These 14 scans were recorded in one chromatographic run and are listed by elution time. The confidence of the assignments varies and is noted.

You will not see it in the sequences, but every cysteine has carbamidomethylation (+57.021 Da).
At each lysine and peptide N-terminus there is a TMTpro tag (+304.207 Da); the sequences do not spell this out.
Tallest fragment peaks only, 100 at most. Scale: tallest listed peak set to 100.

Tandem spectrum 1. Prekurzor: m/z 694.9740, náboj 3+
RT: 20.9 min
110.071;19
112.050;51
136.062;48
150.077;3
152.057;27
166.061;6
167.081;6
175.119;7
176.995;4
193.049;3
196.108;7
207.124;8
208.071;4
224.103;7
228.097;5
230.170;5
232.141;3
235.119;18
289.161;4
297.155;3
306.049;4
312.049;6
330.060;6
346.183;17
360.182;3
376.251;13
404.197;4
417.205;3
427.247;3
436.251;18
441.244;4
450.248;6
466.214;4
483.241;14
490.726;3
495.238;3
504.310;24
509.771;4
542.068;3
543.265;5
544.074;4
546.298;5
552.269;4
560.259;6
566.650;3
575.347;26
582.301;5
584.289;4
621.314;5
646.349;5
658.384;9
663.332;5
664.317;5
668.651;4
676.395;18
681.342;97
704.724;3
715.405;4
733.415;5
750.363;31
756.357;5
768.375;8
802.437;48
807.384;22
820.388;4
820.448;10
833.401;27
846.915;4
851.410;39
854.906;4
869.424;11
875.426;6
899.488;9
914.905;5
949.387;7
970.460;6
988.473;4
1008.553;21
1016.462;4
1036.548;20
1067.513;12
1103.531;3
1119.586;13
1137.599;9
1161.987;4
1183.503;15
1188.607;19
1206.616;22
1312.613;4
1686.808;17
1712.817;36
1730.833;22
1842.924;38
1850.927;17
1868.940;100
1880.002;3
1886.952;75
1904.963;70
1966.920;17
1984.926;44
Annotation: imm H at 110.071; y1 at 175.119; y2 at 232.141; y3 at 289.161; y4 at 346.183; b1 at 376.251; y5-NH3 at 466.214; y5 at 483.241; b2 at 504.310; y11-H3PO4 2+ at 543.265; b3 at 575.347; y6 at 584.289; b4-H2O at 658.384; y7-H2O at 663.332; y7-NH3 at 664.317; b4 at 676.395; y7 at 681.342; b5-H2O at 715.405; b5 at 733.415; y8-H3PO4 at 750.363; b6-H3PO4 at 802.437; b13-H3PO4 2+ at 820.388; y9-H3PO4 at 851.410; b7-H3PO4 at 899.488; y9 at 949.387; y10-H3PO4 at 988.473; b8-H3PO4 at 1036.548; b9-H3PO4 at 1137.599; y11 at 1183.503
ID: AQATGS[Phospho]PHTS[Phospho]PTHGGGR - confident, 98%

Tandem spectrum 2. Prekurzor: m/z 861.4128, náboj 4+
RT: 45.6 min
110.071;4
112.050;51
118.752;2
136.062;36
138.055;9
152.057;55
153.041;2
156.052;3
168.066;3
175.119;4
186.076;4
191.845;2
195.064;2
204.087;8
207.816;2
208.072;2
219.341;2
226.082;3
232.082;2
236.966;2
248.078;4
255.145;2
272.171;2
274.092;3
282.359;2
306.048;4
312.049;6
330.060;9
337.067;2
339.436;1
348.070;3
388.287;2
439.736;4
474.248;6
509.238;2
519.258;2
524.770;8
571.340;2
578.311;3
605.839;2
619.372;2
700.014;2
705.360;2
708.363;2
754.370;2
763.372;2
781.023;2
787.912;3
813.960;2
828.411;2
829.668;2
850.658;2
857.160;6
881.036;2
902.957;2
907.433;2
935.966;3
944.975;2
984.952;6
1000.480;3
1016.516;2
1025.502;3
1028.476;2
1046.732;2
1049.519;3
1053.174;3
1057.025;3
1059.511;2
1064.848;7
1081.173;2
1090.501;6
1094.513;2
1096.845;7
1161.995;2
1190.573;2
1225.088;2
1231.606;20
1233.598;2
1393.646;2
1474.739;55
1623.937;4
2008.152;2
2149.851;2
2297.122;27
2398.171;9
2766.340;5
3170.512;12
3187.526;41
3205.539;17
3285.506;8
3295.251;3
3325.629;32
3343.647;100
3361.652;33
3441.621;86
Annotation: imm H at 110.071; y1 at 175.119; y2-NH3 at 255.145; y2 at 272.171; b6 2+ at 439.736; b7-H3PO4 2+ at 474.248; y9 2+ at 519.258; b8-H3PO4 2+ at 524.770; b3 at 578.311; precursor-NH3 4+ at 857.160; y16 2+ at 907.433; b16-H3PO4 2+ at 935.966; b16 2+ at 984.952; y18 2+ at 1000.480; b17 2+ at 1028.476; y19 2+ at 1057.025; y11 at 1231.606; y13 at 1474.739; y21 at 2297.122; y22 at 2398.171
ID: GSESGRS[Phospho]TPSLSVHSDSRPPSSTYQQAPR - likely, 75%; else GSESGRST[Phospho]PSLSVHSDSRPPSSTYQQAPR - unlikely, 5%; else GSES[Phospho]GRSTPSLSVHSDSRPPSSTYQQAPR - unlikely, 5%
These differ only in where the modification sits.

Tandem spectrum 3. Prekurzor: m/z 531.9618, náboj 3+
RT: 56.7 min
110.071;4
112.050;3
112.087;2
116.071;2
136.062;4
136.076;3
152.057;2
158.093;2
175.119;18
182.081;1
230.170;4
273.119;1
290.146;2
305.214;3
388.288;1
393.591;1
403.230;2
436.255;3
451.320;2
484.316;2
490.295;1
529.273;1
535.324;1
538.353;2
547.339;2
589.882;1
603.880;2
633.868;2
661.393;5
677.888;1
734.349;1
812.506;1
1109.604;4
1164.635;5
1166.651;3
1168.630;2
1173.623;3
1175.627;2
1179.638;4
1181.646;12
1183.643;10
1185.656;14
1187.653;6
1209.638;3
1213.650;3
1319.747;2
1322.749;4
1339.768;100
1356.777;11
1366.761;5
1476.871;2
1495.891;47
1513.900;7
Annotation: imm R-NH3 at 112.087; y1-NH3 at 158.093; y1 at 175.119; y2-NH3 at 273.119; y2 at 290.146; cleaved tag at 305.214; y3 at 403.230; b1 at 436.255; b3 2+ at 484.316; y5-H3PO4 at 529.273; b2 at 535.324; b5-H3PO4 2+ at 547.339; b6-H3PO4 2+ at 603.880; b7-H3PO4 2+ at 661.393
ID: MVKGS[Phospho]IDR - probable, 90%

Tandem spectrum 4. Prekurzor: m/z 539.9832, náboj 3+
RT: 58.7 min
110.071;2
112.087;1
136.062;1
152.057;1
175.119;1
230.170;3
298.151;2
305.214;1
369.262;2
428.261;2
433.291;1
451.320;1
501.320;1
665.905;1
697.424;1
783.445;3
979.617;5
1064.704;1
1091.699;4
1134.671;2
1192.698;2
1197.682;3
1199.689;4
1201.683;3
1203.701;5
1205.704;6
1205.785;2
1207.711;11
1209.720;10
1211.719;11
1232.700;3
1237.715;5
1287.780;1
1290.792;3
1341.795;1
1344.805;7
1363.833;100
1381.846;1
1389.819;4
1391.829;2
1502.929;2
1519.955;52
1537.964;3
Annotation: imm R-NH3 at 112.087; y1 at 175.119; cleaved tag at 305.214; b1 2+ at 369.262; y4-H3PO4 at 428.261; b2 2+ at 433.291; y7-H3PO4 at 783.445; b3 at 979.617; b5 at 1205.785
ID: KQNLLAS[Phospho]R - probable, 90%

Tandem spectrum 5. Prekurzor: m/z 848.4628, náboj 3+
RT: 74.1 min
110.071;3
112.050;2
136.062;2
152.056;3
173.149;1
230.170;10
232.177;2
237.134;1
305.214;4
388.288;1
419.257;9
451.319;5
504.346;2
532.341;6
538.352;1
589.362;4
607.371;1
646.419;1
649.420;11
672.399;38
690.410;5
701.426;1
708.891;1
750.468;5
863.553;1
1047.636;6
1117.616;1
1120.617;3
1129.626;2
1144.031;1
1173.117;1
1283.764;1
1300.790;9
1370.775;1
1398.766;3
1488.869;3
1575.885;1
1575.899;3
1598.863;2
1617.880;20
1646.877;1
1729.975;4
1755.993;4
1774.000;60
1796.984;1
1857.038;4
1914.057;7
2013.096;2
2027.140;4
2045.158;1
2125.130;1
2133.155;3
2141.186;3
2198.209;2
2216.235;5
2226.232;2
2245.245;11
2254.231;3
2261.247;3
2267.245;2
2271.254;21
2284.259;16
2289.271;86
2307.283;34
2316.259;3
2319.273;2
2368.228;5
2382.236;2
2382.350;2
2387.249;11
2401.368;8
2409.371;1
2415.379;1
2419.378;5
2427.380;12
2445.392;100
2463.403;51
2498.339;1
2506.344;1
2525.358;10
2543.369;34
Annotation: cleaved tag at 305.214; b1 at 419.257; y1 at 451.319; a2 at 504.346; b2 at 532.341; b3 at 589.362; y3 at 649.420; b4-H2O at 672.399; b4 at 690.410; y10 2+ at 701.426; y4 at 750.468; y5 at 863.553; y7 at 1047.636; y9-NH3 at 1283.764; y9 at 1300.790; b11-H3PO4 at 1398.766; y11 at 1488.869; y12 at 1575.899; y14-H3PO4 at 1755.993; b15-H3PO4 at 1796.984; y15-H3PO4 at 1857.038; y16-H3PO4 at 1914.057; y17-H3PO4 at 2027.140; y17 at 2125.130; precursor at 2543.369
ID: NLGTPT[Phospho]SSTPRPSITPTK - possible, 40%; else NLGT[Phospho]PTSSTPRPSITPTK - possible, 40%; else NLGTPTS[Phospho]STPRPSITPTK - unlikely, 15%
These differ only in where the modification sits.

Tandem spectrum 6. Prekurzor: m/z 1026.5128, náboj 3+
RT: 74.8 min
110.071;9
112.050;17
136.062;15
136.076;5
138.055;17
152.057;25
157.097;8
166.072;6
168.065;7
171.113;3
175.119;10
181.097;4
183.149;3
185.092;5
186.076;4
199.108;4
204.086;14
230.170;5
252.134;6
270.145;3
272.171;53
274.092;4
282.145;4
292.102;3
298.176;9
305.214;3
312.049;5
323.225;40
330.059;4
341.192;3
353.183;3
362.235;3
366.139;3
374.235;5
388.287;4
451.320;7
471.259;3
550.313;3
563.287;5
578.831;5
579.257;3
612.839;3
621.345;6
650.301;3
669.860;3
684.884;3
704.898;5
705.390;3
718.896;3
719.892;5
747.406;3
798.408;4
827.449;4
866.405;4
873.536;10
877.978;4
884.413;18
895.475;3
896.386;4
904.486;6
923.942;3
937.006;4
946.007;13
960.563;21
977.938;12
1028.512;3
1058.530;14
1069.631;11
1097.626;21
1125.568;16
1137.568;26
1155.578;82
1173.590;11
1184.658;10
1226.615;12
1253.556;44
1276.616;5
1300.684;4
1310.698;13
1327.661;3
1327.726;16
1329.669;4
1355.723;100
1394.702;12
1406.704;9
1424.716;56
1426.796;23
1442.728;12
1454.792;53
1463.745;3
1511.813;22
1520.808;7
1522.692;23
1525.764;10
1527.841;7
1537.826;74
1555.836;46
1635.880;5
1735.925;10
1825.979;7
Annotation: imm H at 110.071; imm Y at 136.076; TP-CO internal at 171.113; y1 at 175.119; TP-H2O internal at 181.097; TP internal at 199.108; PTA-H2O internal at 252.134; PTA internal at 270.145; y2 at 272.171; VTP internal at 298.176; cleaved tag at 305.214; y3-H3PO4 at 341.192; PPYL internal at 471.259; b10 2+ at 621.345; b12-H2O 2+ at 718.896; y7-H3PO4 at 798.408; b6 at 873.536; y7 at 896.386; b16-NH3 2+ at 904.486; b7 at 960.563; y9-H3PO4 at 1058.530; a8 at 1069.631; b8 at 1097.626; y10-H3PO4 at 1155.578; b9 at 1184.658; y11-H3PO4 at 1226.615; y10 at 1253.556; y12-H3PO4 at 1327.661; a11 at 1327.726; b11 at 1355.723; y13-H3PO4 at 1424.716; a12 at 1426.796; b12 at 1454.792; y13 at 1522.692; y14-H3PO4 at 1525.764; a13 at 1527.841; b13-H2O at 1537.826; b13 at 1555.836; b15-H2O at 1735.925
ID: SPLLSASHSGNVTPTAPPYLQESS[Phospho]PR - probable, 90%; else SPLLSASHSGNVTPTAPPYLQES[Phospho]SPR - unlikely, 5%
These differ only in where the modification sits.

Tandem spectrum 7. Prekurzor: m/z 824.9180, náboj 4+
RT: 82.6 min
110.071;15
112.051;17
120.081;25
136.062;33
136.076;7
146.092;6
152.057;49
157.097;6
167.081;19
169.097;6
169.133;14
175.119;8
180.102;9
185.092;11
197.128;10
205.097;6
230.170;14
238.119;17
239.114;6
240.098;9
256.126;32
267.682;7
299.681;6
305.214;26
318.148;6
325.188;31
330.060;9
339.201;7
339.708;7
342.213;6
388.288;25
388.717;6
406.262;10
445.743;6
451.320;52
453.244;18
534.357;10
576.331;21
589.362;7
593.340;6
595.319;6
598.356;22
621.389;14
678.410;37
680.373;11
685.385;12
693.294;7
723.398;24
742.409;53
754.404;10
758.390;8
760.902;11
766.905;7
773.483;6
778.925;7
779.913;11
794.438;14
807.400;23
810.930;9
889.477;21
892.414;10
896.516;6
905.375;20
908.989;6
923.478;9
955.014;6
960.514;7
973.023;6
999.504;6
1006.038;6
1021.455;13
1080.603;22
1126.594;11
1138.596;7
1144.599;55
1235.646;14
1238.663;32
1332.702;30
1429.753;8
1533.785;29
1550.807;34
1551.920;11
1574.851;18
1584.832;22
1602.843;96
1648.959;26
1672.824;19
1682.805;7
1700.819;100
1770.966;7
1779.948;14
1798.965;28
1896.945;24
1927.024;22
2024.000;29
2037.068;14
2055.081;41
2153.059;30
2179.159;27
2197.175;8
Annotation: imm F at 120.081; PS-CO internal at 157.097; PS-H2O internal at 167.081; PV-CO internal at 169.133; PS internal at 185.092; PV internal at 197.128; FG internal at 205.097; y2-CH4SO 2+ at 267.682; y2 2+ at 299.681; cleaved tag at 305.214; PVQ internal at 325.188; b1 at 406.262; y1 at 451.320; PVQQ internal at 453.244; y2-CH4SO at 534.357; b3-H3PO4 at 576.331; CK internal at 593.340; y2 at 598.356; y3-CH4SO at 621.389; y4-CH4SO at 678.410; SCK internal at 680.373; y3 at 685.385; b4-H3PO4 at 723.398; y4 at 742.409; b5-H3PO4 at 794.438; y5 at 889.477; b5 at 892.414; y6-CH4SO at 896.516; b6-H3PO4 at 923.478; y6 at 960.514; b6 at 1021.455; y8-CH4SO at 1080.603; y8-H2O at 1126.594; y15 2+ at 1138.596; y8 at 1144.599; b9-H3PO4 at 1602.843; a9 at 1672.824; b9-H2O at 1682.805; b9 at 1700.819; b11-H3PO4 at 1798.965; b11 at 1896.945; b12-H3PO4 at 1927.024; b13-H3PO4 at 2055.081; b13 at 2153.059
ID: TTS[Phospho]FAESCKPVQQPSAFGSM[Oxidation]K - possible, 60%; else TT[Phospho]SFAESCKPVQQPSAFGSM[Oxidation]K - unlikely, 35%
These differ only in where the modification sits.

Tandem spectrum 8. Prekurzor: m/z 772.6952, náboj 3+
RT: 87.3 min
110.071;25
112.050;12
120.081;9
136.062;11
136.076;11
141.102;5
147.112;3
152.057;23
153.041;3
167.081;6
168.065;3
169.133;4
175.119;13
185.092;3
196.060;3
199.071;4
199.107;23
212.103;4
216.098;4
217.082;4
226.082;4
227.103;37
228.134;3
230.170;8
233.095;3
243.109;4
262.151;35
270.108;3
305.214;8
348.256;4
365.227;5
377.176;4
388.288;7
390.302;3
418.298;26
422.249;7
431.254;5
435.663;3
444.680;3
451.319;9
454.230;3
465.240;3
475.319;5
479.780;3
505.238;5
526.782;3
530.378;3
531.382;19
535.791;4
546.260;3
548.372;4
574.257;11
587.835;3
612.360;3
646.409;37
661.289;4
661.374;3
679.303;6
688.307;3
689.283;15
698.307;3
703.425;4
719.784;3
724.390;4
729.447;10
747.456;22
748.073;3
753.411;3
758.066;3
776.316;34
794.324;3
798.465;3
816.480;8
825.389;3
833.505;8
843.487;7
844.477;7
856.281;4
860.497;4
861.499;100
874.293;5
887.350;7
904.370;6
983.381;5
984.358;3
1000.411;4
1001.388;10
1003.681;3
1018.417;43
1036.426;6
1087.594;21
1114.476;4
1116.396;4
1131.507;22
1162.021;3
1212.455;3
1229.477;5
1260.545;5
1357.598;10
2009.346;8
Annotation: y1 at 175.119; DT-H2O internal at 199.071; PE-CO internal at 199.107; NP internal at 212.103; TN internal at 216.098; DT internal at 217.082; PE internal at 227.103; IN internal at 228.134; NQ internal at 243.109; y2 at 262.151; cleaved tag at 305.214; y3 at 377.176; a1 at 390.302; b1 at 418.298; NPEI internal at 454.230; y4 at 505.238; b2 at 531.382; y5-H3PO4 at 574.257; b3 at 646.409; y12-H3PO4 2+ at 679.303; y6-H3PO4 at 689.283; b4-H2O at 729.447; b4 at 747.456; y7-H3PO4 at 776.316; a5 at 833.505; b5-H2O at 843.487; b5-NH3 at 844.477; y7-H2O at 856.281; b5 at 861.499; y7 at 874.293; y8-H3PO4 at 904.370; y9-H3PO4 at 1018.417; b7 at 1087.594; y9 at 1116.396; y10-H3PO4 at 1131.507; y10-NH3 at 1212.455; y10 at 1229.477; y11-H3PO4 at 1260.545; y12-H3PO4 at 1357.598
ID: LLDTNPEINQSDS[Phospho]QDSR - confident, 99%

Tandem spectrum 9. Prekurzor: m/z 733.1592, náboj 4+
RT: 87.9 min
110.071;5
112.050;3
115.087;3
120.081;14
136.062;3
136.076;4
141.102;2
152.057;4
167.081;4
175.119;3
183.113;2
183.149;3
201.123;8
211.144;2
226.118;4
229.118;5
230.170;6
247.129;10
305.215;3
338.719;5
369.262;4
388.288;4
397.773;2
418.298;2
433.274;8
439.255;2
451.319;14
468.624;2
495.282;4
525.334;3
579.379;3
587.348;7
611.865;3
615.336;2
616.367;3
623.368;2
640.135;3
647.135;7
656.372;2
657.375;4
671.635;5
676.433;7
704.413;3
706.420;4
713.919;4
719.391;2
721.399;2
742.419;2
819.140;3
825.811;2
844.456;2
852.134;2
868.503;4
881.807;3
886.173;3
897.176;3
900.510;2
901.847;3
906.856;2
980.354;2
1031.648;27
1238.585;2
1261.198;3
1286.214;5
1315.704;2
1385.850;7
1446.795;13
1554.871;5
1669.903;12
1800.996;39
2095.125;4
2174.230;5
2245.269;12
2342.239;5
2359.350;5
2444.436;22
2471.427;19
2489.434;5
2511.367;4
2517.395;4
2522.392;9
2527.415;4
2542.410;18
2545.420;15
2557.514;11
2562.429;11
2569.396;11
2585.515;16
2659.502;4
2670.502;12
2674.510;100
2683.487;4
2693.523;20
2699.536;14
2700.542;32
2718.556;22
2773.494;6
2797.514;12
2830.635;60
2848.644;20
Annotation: GPA internal at 226.118; y2-H2O at 229.118; y2 at 247.129; cleaved tag at 305.215; b1 2+ at 369.262; b2 2+ at 397.773; PLLD internal at 439.255; b8 3+ at 495.282; b8 2+ at 742.419; b5-H3PO4 at 1031.648; b8-H3PO4 at 1385.850; y14 at 1446.795; y17 at 1800.996; y21-H3PO4 at 2095.125; b18-H3PO4 at 2359.350; b20-H3PO4 at 2585.515; b20 at 2683.487; b21-H3PO4 at 2700.542
ID: KGPAS[Phospho]PTRPAAPRPSEAPLLDL - probable, 85%

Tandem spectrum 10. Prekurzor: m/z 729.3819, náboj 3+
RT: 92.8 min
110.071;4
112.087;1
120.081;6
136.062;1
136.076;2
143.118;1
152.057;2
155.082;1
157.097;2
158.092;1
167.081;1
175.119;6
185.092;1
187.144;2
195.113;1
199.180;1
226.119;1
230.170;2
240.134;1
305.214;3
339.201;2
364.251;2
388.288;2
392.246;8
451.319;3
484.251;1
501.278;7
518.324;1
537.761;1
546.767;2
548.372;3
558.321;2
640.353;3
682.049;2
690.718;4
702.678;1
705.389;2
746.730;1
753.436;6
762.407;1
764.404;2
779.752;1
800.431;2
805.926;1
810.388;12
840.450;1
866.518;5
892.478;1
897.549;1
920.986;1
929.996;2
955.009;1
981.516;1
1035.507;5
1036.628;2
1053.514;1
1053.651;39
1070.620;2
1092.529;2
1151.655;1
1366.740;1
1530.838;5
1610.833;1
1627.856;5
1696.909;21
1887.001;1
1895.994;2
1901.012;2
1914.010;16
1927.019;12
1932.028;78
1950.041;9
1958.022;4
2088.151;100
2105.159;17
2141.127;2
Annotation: imm R-NH3 at 112.087; imm F at 120.081; y1-NH3 at 158.092; y1 at 175.119; cleaved tag at 305.214; a1 at 364.251; b1 at 392.246; y4-NH3 at 484.251; y4 at 501.278; y9-H2O 2+ at 518.324; b3-H3PO4 at 558.321; y5-NH3 at 640.353; b4-H3PO4 at 705.389; y6-NH3 at 753.436; b5-H3PO4 at 762.407; y15-H3PO4 2+ at 800.431; y7-NH3 at 866.518; b8-H3PO4 at 1035.507; y9-NH3 at 1036.628; y9 at 1053.651; b9-H3PO4 at 1092.529; y10-NH3 at 1151.655; y13-NH3 at 1366.740; y14 at 1530.838; y16-H3PO4 at 1696.909
ID: SPS[Phospho]FGTGDGLLLRPQTR - confident, 98%

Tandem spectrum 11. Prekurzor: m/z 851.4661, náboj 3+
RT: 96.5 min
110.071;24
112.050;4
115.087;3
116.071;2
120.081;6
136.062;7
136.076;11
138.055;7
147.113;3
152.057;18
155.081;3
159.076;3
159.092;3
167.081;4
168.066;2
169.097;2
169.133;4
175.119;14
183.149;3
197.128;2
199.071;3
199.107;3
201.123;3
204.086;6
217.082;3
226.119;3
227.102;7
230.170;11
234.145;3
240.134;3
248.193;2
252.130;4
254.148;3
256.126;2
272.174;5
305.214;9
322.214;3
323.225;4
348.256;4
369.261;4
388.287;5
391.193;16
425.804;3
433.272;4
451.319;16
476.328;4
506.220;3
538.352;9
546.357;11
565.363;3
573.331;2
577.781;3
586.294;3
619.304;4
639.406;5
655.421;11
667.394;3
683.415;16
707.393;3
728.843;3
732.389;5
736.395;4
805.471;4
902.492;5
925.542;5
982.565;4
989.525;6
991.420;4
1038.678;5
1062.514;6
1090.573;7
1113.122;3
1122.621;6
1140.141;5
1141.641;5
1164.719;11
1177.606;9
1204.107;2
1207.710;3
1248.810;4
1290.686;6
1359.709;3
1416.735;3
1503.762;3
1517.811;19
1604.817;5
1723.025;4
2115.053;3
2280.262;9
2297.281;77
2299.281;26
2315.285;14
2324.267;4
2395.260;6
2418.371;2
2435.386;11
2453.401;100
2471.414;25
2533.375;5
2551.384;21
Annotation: y1 at 175.119; cleaved tag at 305.214; b1 2+ at 369.261; y3 at 391.193; b2 2+ at 425.804; b3 2+ at 476.328; y4 at 506.220; y5 at 619.304; b7-H3PO4 2+ at 639.406; y6 at 732.389; b11-H3PO4 2+ at 805.471; y8 at 902.492; y9 at 989.525; b4 at 1038.678; y10 at 1090.573; b6-H3PO4 at 1164.719; y11 at 1177.606; y12 at 1290.686; y13-H3PO4 at 1359.709; y14-H3PO4 at 1416.735; y15-H3PO4 at 1503.762; y16-H3PO4 at 1604.817; b12-H3PO4 at 1723.025
ID: KLTSGS[Phospho]LSTSGILLDSER - confident, 99%

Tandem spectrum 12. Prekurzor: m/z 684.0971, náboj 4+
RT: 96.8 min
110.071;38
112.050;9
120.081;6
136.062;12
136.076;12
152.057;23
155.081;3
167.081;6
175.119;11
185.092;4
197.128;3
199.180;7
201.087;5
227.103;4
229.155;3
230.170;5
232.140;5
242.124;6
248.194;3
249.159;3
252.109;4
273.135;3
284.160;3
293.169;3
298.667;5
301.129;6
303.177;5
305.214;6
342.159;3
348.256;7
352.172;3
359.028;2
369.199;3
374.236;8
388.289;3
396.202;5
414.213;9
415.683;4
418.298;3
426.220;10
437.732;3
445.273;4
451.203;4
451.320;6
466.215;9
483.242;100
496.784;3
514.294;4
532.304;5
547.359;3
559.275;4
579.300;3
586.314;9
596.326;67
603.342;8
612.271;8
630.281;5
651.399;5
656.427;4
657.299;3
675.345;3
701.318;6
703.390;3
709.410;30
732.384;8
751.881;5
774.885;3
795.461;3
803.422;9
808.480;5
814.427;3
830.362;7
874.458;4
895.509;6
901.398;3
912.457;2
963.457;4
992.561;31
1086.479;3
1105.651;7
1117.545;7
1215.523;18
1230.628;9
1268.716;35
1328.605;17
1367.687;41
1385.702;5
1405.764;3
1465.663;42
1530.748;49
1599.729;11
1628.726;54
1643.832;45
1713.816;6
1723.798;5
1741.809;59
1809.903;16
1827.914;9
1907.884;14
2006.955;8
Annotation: imm H at 110.071; imm Y at 136.076; PS-H2O internal at 167.081; y1 at 175.119; PS internal at 185.092; AE internal at 201.087; y2 at 232.140; y5 2+ at 242.124; GGH internal at 252.109; HY-CO internal at 273.135; PSV internal at 284.160; y6 2+ at 298.667; HY internal at 301.129; cleaved tag at 305.214; y3-NH3 at 352.172; y3 at 369.199; IHY internal at 414.213; y4 at 426.220; b2-H3PO4 at 445.273; y5-NH3 at 466.215; y5 at 483.242; y10 2+ at 496.784; b3-H3PO4 at 532.304; y6-NH3 at 579.300; y6 at 596.326; b4-H3PO4 at 603.342; b3-H2O at 612.271; b3 at 630.281; b4 at 701.318; y13 2+ at 703.390; y7 at 709.410; b5-H3PO4 at 732.384; b6-H3PO4 at 803.422; y8 at 808.480; b5 at 830.362; b7-H3PO4 at 874.458; y9 at 895.509; b6 at 901.398; b15 2+ at 963.457; y10 at 992.561; b8 at 1086.479; y11 at 1105.651; b9-H3PO4 at 1117.545; b9 at 1215.523; b10-H3PO4 at 1230.628; y12 at 1268.716; b10 at 1328.605; b11-H3PO4 at 1367.687; y13 at 1405.764; b11 at 1465.663; b12-H3PO4 at 1530.748; b12 at 1628.726; b13-H3PO4 at 1643.832; a13 at 1713.816; b13-H2O at 1723.798; b13 at 1741.809; b15-H3PO4 at 1827.914; b15-H2O at 1907.884; b16-H2O at 2006.955
ID: S[Phospho]ASAEAANEIHYIPSVLIGGHGR - confident, 98%

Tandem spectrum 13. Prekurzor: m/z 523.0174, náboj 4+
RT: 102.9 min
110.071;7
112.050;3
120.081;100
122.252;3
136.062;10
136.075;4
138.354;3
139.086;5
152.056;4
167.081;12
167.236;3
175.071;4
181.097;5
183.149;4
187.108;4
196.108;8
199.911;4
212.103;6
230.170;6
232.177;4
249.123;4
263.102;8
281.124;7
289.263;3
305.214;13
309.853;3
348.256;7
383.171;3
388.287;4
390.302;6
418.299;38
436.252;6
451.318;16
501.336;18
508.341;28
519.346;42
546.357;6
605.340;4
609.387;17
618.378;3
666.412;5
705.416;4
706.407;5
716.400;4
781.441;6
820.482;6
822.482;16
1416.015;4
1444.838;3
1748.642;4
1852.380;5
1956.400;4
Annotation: imm F at 120.081; SS internal at 175.071; PN internal at 212.103; TF internal at 249.123; FD internal at 263.102; cleaved tag at 305.214; a1 at 390.302; b1 at 418.299; y1 at 451.318; b2-H2O at 501.336; y2 at 508.341; b2 at 519.346; y3 at 609.387; b3 at 666.412; y4-H2O at 705.416; y4-NH3 at 706.407; b4 at 781.441; y5 at 820.482
ID: LTFDSSFS[Phospho]PNTGK - possible, 55%; else LTFDSS[Phospho]FSPNTGK - unlikely, 20%; else LTFDS[Phospho]SFSPNTGK - unlikely, 20%
These differ only in where the modification sits.

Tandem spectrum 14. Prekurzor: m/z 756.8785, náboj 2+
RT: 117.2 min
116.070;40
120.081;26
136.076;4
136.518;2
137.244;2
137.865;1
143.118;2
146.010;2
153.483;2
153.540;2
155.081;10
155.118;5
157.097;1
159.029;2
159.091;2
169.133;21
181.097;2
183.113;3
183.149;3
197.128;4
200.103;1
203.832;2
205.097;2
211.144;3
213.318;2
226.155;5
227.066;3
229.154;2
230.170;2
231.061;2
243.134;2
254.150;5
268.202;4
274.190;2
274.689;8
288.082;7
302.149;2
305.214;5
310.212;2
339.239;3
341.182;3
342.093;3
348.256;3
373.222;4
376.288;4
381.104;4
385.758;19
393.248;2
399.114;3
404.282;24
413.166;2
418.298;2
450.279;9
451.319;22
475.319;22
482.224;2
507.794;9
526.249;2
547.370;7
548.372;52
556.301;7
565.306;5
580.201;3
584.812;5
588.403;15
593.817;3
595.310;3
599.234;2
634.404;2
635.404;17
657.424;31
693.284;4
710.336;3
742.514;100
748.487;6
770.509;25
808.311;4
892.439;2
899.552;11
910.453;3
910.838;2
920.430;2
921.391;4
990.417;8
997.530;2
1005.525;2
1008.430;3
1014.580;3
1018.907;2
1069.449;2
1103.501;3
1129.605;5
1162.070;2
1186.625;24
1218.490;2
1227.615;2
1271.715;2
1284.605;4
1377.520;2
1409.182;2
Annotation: y1 at 116.070; y2-H2O at 211.144; y2 at 229.154; DDG internal at 288.082; cleaved tag at 305.214; a1 at 376.288; b1 at 404.282; b2 at 475.319; b3 at 588.403; b4-H3PO4 at 657.424; b5-H3PO4 at 770.509; b6-H3PO4 at 899.552; b6 at 997.530; b7-H3PO4 at 1014.580; b8-H3PO4 at 1129.605; b9-H3PO4 at 1186.625; b9 at 1284.605
ID: VALS[Phospho]LEDDGLP - confident, 99%

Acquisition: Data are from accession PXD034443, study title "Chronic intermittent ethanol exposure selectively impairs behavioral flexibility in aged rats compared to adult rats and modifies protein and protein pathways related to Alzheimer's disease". Sample origin: Rattus norvegicus. Sample details: material: hippocampus; time: young adult (8 weeks old at start); extract: phosphopeptide enrichment; tmt mix: ethanol gavage and water gavage rats; fraction: 10. Protease used: trypsin. The mass spectrometer used for acquisition was Q Exactive HF.